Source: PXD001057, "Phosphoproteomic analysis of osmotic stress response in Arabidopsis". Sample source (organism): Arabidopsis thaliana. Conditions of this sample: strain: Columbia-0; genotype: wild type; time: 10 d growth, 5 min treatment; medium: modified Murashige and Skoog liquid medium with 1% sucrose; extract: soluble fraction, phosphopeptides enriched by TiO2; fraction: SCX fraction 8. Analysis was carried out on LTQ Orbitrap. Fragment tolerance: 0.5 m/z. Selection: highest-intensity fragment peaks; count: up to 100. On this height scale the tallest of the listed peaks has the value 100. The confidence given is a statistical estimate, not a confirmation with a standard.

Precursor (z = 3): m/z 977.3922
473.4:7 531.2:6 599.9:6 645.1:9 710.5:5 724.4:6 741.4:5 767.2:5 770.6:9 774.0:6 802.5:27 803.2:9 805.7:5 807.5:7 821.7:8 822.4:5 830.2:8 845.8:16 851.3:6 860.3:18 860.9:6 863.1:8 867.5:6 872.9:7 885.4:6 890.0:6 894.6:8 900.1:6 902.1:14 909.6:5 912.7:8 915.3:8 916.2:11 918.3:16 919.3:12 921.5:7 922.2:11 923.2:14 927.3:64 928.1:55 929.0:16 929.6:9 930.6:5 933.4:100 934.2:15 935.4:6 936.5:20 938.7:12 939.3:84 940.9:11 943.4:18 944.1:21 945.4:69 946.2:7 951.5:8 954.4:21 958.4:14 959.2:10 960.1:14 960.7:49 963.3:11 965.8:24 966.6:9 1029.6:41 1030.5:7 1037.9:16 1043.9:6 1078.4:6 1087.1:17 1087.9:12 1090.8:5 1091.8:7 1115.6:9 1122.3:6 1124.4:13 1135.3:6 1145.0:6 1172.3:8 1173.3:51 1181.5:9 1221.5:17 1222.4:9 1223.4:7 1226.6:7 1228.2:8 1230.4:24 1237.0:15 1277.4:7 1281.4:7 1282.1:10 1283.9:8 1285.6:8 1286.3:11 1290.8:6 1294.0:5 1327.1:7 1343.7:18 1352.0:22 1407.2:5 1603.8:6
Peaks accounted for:
  945.4 y8
  802.5 y14(2+)
  860.3 y15(2+)
  943.4 y16(2+)
  1029.6 y18(2+)
  1087.1 y19(2+)
  939.3 y25(3+)
  1327.1 b12
  821.7 b15(2+)
  1037.9 y19-H3PO4(2+)
  1286.3 b13-H3PO4
  1343.7 b25-H3PO4(2+)
  916.2 a9
  830.2 y7 or b16-H3PO4(2+)
  944.1 b9 or b18-H3PO4(2+)
  1173.3 y10 or y21(2+)
  946.2 y8 M+1
Possible sequences:
- NNNENGDDATS[+79.9663]DGEEDLDDLRVDEAK (0.95)
PTMs: phosphorylation on S11
Calculated mass: 2929.1371 Da
Matched intensity: 30%
Cleavages seen: 8 of 25
Source protein: Pre-mRNA-splicing factor SLU7-B (SMP2, O23174)
Organism: Arabidopsis thaliana
Order not fixed by the main ion series: N2-D7, A9-T10, G13-E15, D16-D18, D19-K26